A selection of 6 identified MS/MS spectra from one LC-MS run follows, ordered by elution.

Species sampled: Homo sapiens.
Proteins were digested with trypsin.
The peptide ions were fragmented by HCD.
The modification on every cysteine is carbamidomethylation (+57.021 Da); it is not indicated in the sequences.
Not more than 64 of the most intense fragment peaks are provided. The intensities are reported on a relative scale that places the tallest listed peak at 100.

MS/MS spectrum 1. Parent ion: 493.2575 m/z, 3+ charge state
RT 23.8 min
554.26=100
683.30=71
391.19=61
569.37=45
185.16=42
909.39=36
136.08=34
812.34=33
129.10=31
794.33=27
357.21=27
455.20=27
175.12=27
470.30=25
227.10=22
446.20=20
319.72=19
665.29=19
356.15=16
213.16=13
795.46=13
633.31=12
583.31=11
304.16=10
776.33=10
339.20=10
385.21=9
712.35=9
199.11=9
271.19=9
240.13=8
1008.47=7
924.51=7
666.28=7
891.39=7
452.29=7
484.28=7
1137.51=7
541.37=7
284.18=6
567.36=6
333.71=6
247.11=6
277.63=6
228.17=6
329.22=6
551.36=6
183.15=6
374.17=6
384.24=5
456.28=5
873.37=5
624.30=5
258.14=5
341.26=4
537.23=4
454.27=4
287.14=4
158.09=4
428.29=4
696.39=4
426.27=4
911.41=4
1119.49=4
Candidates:
  LVKEVPEEYSER - secure
Formula: C65H104N16O23 | Protein's organism: Homo sapiens
Assigned peaks:
554.26=100 "y4"
683.30=71 "y5"
391.19=61 "y3"
569.37=45 "b5"
185.16=42 "a2"
909.39=36 "y7"
136.08=34 "immonium Y"
812.34=33 "y6"
129.10=31 "?"
794.33=27 "y6-18"
357.21=27 "int VKE"
455.20=27 "y7^2"
175.12=27 "y1"
470.30=25 "b4"
227.10=22 "int PE"
446.20=20 "y7-18^2"
319.72=19 "?"
665.29=19 "y5-18"
356.15=16 "int PEE"
213.16=13 "b2"
795.46=13 "b7"
633.31=12 "y10^2"
583.31=11 "?"
304.16=10 "y2"
776.33=10 "?"
339.20=10 "int VKE-18"
385.21=9 "?"
712.35=9 "?"
199.11=9 "int PE-28"
271.19=9 "?"
240.13=8 "int KE-18"
1008.47=7 "y8"
924.51=7 "b8"
666.28=7 "?"
891.39=7 "y7-18"
452.29=7 "b4-18"
484.28=7 "?"
1137.51=7 "y9"
541.37=7 "a5"
284.18=6 "?"
567.36=6 "?"
333.71=6 "b6^2"
247.11=6 "?"
277.63=6 "y4^2"
228.17=6 "int VK"
329.22=6 "?"
551.36=6 "b5-18"
183.15=6 "?"
374.17=6 "y3-17"
384.24=5 "?"
456.28=5 "int VKEV"
873.37=5 "?"
624.30=5 "y10-18^2"
258.14=5 "int KE"
341.26=4 "b3"
537.23=4 "y4-17"
454.27=4 "int KEVP"
287.14=4 "y2-17"
158.09=4 "y1-17"
428.29=4 "?"
696.39=4 "?"
426.27=4 "?"
911.41=4 "?"
1119.49=4 "y9-18"

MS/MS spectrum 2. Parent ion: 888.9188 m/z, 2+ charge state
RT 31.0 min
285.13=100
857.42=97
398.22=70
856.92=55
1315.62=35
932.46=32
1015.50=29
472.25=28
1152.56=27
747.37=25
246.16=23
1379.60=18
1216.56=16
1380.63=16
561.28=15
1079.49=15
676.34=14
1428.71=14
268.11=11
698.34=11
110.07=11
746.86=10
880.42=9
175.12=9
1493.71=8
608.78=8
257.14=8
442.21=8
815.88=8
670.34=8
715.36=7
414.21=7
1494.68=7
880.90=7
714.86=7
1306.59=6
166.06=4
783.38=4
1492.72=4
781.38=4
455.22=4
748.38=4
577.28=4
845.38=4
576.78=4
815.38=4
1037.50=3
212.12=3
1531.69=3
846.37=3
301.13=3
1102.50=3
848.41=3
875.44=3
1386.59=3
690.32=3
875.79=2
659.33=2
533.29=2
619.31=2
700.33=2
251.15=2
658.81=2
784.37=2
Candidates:
  FHIYHM[+15.9949]GQAGFPEAR - secure
Formula: C81H113N23O21S | Protein's organism: Homo sapiens
Assigned peaks:
285.13=100 "b2"
857.42=97 "y8-18"
398.22=70 "b3"
856.92=55 "precursor-64^2"
1315.62=35 "y12-64"
932.46=32 "y9"
1015.50=29 "y10-64"
472.25=28 "y4"
1152.56=27 "y11-64"
747.37=25 "y7"
246.16=23 "y2"
1379.60=18 "y12"
1216.56=16 "y11"
1380.63=16 "?"
561.28=15 "b4"
1079.49=15 "y10"
676.34=14 "y6"
1428.71=14 "y13-64"
268.11=11 "?"
698.34=11 "b5"
110.07=11 "immonium H"
746.86=10 "y13^2"
880.42=9 "precursor-17^2"
175.12=9 "y1"
1493.71=8 "?"
608.78=8 "y11^2"
257.14=8 "a2"
442.21=8 "?"
815.88=8 "?"
670.34=8 "a5"
715.36=7 "y13-64^2 13C"
414.21=7 "int HIY"
1494.68=7 "?"
880.90=7 "?"
714.86=7 "y13-64^2"
1306.59=6 "?"
166.06=4 "?"
783.38=4 "y14-64^2"
1492.72=4 "y13"
781.38=4 "b6-64"
455.22=4 "y4-17"
748.38=4 "?"
577.28=4 "y11-64^2 13C"
845.38=4 "b6"
576.78=4 "y11-64^2"
815.38=4 "y14^2"
1037.50=3 "b9-64"
212.12=3 "?"
1531.69=3 "b13"
846.37=3 "?"
301.13=3 "int YH"
1102.50=3 "?"
848.41=3 "?"
875.44=3 "y8"
1386.59=3 "?"
690.32=3 "y12^2"
875.79=2 "?"
659.33=2 "?"
533.29=2 "a4"
619.31=2 "y5"
700.33=2 "?"
251.15=2 "int HI"
658.81=2 "?"
784.37=2 "?"

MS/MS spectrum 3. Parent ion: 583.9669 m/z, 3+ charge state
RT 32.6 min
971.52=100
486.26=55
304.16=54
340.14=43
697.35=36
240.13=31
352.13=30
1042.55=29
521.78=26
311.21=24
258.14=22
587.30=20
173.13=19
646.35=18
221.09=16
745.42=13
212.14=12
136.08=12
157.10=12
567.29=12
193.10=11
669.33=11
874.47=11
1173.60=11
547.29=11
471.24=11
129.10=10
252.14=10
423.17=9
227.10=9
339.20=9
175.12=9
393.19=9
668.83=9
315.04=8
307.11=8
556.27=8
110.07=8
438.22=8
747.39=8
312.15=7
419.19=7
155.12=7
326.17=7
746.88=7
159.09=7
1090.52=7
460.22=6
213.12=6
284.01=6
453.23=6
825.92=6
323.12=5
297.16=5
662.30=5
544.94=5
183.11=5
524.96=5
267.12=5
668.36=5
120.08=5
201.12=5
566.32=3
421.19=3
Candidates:
  VGTVGYMAPEVVKN[+0.9840]ER - secure
Formula: C76H124N20O25S | Protein's organism: Homo sapiens
Assigned peaks:
971.52=100 "y8"
486.26=55 "y8^2"
304.16=54 "y2"
340.14=43 "?"
697.35=36 "y12^2"
240.13=31 "b3-18"
352.13=30 "int GYM"
1042.55=29 "y9"
521.78=26 "y9^2"
311.21=24 "?"
258.14=22 "b3"
587.30=20 "y10^2"
173.13=19 "int TV-28"
646.35=18 "y5"
221.09=16 "int GY"
745.42=13 "y6"
212.14=12 "?"
136.08=12 "immonium Y"
157.10=12 "b2"
567.29=12 "?"
193.10=11 "int GY-28"
669.33=11 "y11^2 13C"
874.47=11 "y7"
1173.60=11 "y10"
547.29=11 "y4"
471.24=11 "?"
129.10=10 "a2"
252.14=10 "?"
423.17=9 "int GYMA"
227.10=9 "int PE"
339.20=9 "b4-18"
175.12=9 "y1"
393.19=9 "?"
668.83=9 "y11^2"
315.04=8 "?"
307.11=8 "?"
556.27=8 "?"
110.07=8 "?"
438.22=8 "?"
747.39=8 "y13^2 13C"
312.15=7 "?"
419.19=7 "y3"
155.12=7 "?"
326.17=7 "int PEV"
746.88=7 "y13^2"
159.09=7 "?"
1090.52=7 "?"
460.22=6 "?"
213.12=6 "?"
284.01=6 "?"
453.23=6 "?"
825.92=6 "y15^2"
323.12=5 "?"
297.16=5 "?"
662.30=5 "?"
544.94=5 "?"
183.11=5 "int TV-18"
524.96=5 "?"
267.12=5 "?"
668.36=5 "?"
120.08=5 "?"
201.12=5 "int TV"
566.32=3 "?"
421.19=3 "?"

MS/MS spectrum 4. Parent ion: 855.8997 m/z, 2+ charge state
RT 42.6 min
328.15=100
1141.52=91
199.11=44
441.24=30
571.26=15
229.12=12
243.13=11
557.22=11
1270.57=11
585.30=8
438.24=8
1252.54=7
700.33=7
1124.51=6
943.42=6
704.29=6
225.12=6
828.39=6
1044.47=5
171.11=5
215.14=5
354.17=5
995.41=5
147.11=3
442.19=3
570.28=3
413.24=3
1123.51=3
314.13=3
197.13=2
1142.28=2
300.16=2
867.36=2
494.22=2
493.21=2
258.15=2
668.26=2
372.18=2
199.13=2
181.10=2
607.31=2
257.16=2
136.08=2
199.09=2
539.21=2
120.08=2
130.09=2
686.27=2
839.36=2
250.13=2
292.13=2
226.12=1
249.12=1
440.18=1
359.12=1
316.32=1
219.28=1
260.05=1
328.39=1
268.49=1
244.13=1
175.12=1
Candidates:
  [+42.0106]-GVELEPTDQDFYQK - secure
Formula: C76H111N17O28 | Protein's organism: Homo sapiens
Assigned peaks:
328.15=100 "b3"
1141.52=91 "y9"
199.11=44 "b2"
441.24=30 "b4"
571.26=15 "y9^2"
229.12=12 "int VE"
243.13=11 "int EL"
557.22=11 "int PTDQD"
1270.57=11 "y10"
585.30=8 "y4"
438.24=8 "y3"
1252.54=7 "y10-18"
700.33=7 "y5"
1124.51=6 "?"
943.42=6 "y7"
704.29=6 "int PTDQDF"
225.12=6 "int EL-18"
828.39=6 "y6"
1044.47=5 "y8"
171.11=5 "a2"
215.14=5 "int EL-28"
354.17=5 "int ELE-18"
995.41=5 "?"
147.11=3 "y1"
442.19=3 "?"
570.28=3 "b5"
413.24=3 "a4"
1123.51=3 "y9-18"
314.13=3 "int PTD"
197.13=2 "?"
1142.28=2 "?"
300.16=2 "a3"
867.36=2 "?"
494.22=2 "?"
493.21=2 "?"
258.15=2 "y2-17"
668.26=2 "?"
372.18=2 "int ELE"
199.13=2 "?"
181.10=2 "b2-18"
607.31=2 "?"
257.16=2 "y2-18"
136.08=2 "immonium Y"
199.09=2 "?"
539.21=2 "?"
120.08=2 "immonium F"
130.09=2 "y1-17"
686.27=2 "?"
839.36=2 "?"
250.13=2 "?"
292.13=2 "int YQ"
226.12=1 "?"
249.12=1 "?"
440.18=1 "?"
359.12=1 "int DQD"
316.32=1 "?"
219.28=1 "?"
260.05=1 "?"
328.39=1 "?"
268.49=1 "?"
244.13=1 "int EL 13C"
175.12=1 "?"

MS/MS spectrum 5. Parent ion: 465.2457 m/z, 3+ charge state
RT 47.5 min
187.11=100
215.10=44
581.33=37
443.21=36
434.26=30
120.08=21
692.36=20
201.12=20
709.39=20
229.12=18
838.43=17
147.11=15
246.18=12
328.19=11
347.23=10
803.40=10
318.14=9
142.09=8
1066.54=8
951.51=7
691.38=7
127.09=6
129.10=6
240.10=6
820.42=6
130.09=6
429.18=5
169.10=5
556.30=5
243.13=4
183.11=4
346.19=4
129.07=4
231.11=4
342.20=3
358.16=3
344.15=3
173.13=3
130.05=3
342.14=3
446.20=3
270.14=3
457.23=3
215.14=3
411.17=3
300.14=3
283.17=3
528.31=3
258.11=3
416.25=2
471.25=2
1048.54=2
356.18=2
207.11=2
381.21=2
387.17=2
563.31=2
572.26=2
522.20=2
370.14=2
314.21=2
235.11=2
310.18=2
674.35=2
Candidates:
  DVLDIEQFSTVK - secure
Formula: C62H100N14O22
Assigned peaks:
187.11=100 "a2"
215.10=44 "b2"
581.33=37 "y5"
443.21=36 "b4"
434.26=30 "y4"
120.08=21 "immonium F"
692.36=20 "y6-17"
201.12=20 "int TV"
709.39=20 "y6"
229.12=18 "int LD"
838.43=17 "y7"
147.11=15 "y1"
246.18=12 "y2"
328.19=11 "b3"
347.23=10 "y3"
803.40=10 "?"
318.14=9 "?"
142.09=8 "?"
1066.54=8 "y9"
951.51=7 "y8"
691.38=7 "y6-18"
127.09=6 "?"
129.10=6 "y1-18"
240.10=6 "int EQ-18"
820.42=6 "y7-18"
130.09=6 "y1-17"
429.18=5 "?"
169.10=5 "?"
556.30=5 "b5"
243.13=4 "int IE"
183.11=4 "int TV-18"
346.19=4 "y6-18^2"
129.07=4 "?"
231.11=4 "?"
342.20=3 "int LDI"
358.16=3 "int DIE"
344.15=3 "?"
173.13=3 "int TV-28"
130.05=3 "?"
342.14=3 "?"
446.20=3 "?"
270.14=3 "?"
457.23=3 "?"
215.14=3 "int IE-28"
411.17=3 "?"
300.14=3 "?"
283.17=3 "?"
528.31=3 "?"
258.11=3 "int EQ"
416.25=2 "y4-18"
471.25=2 "int LDIE"
1048.54=2 "y9-18"
356.18=2 "?"
207.11=2 "int FS-28"
381.21=2 "?"
387.17=2 "?"
563.31=2 "y5-18"
572.26=2 "?"
522.20=2 "?"
370.14=2 "?"
314.21=2 "?"
235.11=2 "int FS"
310.18=2 "b3-18"
674.35=2 "?"

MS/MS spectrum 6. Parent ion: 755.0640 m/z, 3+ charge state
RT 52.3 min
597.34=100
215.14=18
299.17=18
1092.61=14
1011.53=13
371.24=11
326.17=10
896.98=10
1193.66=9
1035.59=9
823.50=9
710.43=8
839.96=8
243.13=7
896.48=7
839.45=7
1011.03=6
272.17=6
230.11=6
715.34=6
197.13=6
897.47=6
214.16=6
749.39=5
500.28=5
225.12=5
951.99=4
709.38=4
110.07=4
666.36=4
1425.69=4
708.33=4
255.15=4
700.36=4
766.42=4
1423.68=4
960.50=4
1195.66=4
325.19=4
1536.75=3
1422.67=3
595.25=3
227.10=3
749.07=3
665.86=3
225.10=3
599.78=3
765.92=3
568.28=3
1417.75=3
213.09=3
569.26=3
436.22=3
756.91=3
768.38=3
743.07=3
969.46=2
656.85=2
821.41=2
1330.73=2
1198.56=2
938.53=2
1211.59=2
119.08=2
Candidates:
  Q[+0.9840]LTQNFLSHTGPDLIPEVPR - probable
Formula: C101H159N27O32 | Protein's organism: Homo sapiens
Assigned peaks:
597.34=100 "y5"
215.14=18 "a2"
299.17=18 "y5^2"
1092.61=14 "y10"
1011.53=13 "y18^2 13C"
371.24=11 "y3"
326.17=10 "b3-18"
896.98=10 "y16^2 13C"
1193.66=9 "y11"
1035.59=9 "y9"
823.50=9 "y7"
710.43=8 "y6"
839.96=8 "y15^2 13C"
243.13=7 "b2"
896.48=7 "y16^2"
839.45=7 "y15^2"
1011.03=6 "y18^2"
272.17=6 "y2"
230.11=6 "int TQ"
715.34=6 "b6-18"
197.13=6 "int VP"
897.47=6 "?"
214.16=6 "?"
749.39=5 "precursor-17^3"
500.28=5 "y4"
225.12=5 "b2-18"
951.99=4 "y17-17^2"
709.38=4 "y13^2"
110.07=4 "immonium H"
666.36=4 "y12^2 13C"
1425.69=4 "?"
708.33=4 "?"
255.15=4 "y2-17"
700.36=4 "?"
766.42=4 "y14^2 13C"
1423.68=4 "b13-18 13C"
960.50=4 "y17^2"
1195.66=4 "?"
325.19=4 "?"
1536.75=3 "b14-17"
1422.67=3 "b13-18"
595.25=3 "?"
227.10=3 "int PE"
749.07=3 "precursor-18^3"
665.86=3 "y12^2"
225.10=3 "int SH"
599.78=3 "?"
765.92=3 "y14^2"
568.28=3 "b5-18"
1417.75=3 "y13"
213.09=3 "int PD"
569.26=3 "b5-17"
436.22=3 "?"
756.91=3 "y14-18^2"
768.38=3 "b14-18^2"
743.07=3 "?"
969.46=2 "?"
656.85=2 "y12-18^2"
821.41=2 "?"
1330.73=2 "y12"
1198.56=2 "?"
938.53=2 "y8"
1211.59=2 "?"
119.08=2 "?"